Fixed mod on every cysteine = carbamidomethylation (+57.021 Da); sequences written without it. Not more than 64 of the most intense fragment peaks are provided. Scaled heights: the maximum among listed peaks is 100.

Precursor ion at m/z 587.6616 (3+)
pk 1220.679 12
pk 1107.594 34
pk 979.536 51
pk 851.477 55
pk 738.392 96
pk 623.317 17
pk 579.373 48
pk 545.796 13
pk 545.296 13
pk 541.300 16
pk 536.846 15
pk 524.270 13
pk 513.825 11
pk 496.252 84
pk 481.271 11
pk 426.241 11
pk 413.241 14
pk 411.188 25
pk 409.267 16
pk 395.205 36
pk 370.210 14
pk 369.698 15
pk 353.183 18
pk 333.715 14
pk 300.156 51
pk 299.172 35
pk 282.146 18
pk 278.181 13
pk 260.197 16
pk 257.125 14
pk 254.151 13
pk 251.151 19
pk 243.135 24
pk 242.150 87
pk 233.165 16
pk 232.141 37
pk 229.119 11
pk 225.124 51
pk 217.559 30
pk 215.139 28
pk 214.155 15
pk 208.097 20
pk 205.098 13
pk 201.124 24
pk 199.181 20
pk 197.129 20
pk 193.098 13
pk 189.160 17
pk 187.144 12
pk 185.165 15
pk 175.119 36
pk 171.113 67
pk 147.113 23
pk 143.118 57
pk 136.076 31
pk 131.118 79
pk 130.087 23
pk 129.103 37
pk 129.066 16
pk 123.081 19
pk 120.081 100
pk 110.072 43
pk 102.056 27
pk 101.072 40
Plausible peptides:
  IQGLELQQIK(+114.04)TYGR - 99%
PTMs: a diglycine remnant of ubiquitin on K10; Elemental formula: C77H129N23O24; Calculated monoisotopic mass: 1759.9581 Da; Precursor error: +2.8 ppm; Intensity explained: 58%; Cleavages seen: 11 of 13; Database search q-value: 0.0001; From protein: PX domain-containing protein kinase-like protein (PXK, Q7Z7A4); Location: 257-270; Protein's organism: Homo sapiens
Assignments:
pk 1220.679 12 y9+
pk 1107.594 34 y8+
pk 979.536 51 y7+
pk 851.477 55 y6+
pk 738.392 96 y5+
pk 623.317 17 unknown
pk 579.373 48 unknown
pk 545.796 13 y8-H2O++ 13C
pk 545.296 13 y8-H2O++
pk 541.300 16 b5+
pk 536.846 15 unknown
pk 524.270 13 b5-NH3+
pk 513.825 11 unknown
pk 496.252 84 y4+
pk 481.271 11 unknown
pk 426.241 11 y6++
pk 413.241 14 GLEL internal
pk 411.188 25 unknown
pk 409.267 16 unknown
pk 395.205 36 y3+
pk 370.210 14 LQQ internal
pk 369.698 15 y5++
pk 353.183 18 unknown
pk 333.715 14 unknown
pk 300.156 51 GLE internal
pk 299.172 35 b3+
pk 282.146 18 b3-NH3+
pk 278.181 13 unknown
pk 260.197 16 unknown
pk 257.125 14 QQ internal
pk 254.151 13 unknown
pk 251.151 19 unknown
pk 243.135 24 LE internal
pk 242.150 87 b2+
pk 233.165 16 unknown
pk 232.141 37 y2+
pk 229.119 11 unknown
pk 225.124 51 b2-NH3+
pk 217.559 30 unknown
pk 215.139 28 LE-CO internal
pk 214.155 15 a2+
pk 208.097 20 unknown
pk 205.098 13 unknown
pk 201.124 24 unknown
pk 199.181 20 unknown
pk 197.129 20 unknown
pk 193.098 13 unknown
pk 189.160 17 unknown
pk 187.144 12 unknown
pk 185.165 15 unknown
pk 175.119 36 y1+
pk 171.113 67 GL internal
pk 147.113 23 unknown
pk 143.118 57 GL-CO internal
pk 136.076 31 immonium Y
pk 131.118 79 unknown
pk 130.087 23 unknown
pk 129.103 37 unknown
pk 129.066 16 unknown
pk 123.081 19 unknown
pk 120.081 100 unknown
pk 110.072 43 unknown
pk 102.056 27 immonium E
pk 101.072 40 immonium Q

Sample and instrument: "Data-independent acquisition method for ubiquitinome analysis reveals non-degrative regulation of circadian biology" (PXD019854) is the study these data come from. The biological source of the sample is Homo sapiens. The sample: strain: U2OS; material: cells; treatment: MG132 (proteasome inhibitor); dose: 10 µM; time: 4 h; medium: DMEM with 10% fetal bovine serum; extract: diGly (K-ε-GG) antibody enrichment; fraction: pool P1. The digestion used trypsin. Acquisition details: instrument Q Exactive, fragmentation HCD.